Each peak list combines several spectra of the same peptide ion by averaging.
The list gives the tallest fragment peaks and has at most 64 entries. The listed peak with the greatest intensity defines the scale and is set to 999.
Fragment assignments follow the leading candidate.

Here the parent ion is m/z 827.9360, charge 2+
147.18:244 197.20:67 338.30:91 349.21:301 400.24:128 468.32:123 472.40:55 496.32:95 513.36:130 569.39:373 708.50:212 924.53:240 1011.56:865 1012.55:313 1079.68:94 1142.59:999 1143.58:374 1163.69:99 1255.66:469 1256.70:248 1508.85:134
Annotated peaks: y1 147.18 | y3 349.21 | b5 569.39 | a11 1163.69 | b14 1508.85
Peptide: RVPTDIDLPAIDSDK
Confidence: 0.60

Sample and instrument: Biological source: Zea mays. Fragmentation: HCD. Low-resolution MS/MS; allow 0.5 m/z on fragment masses.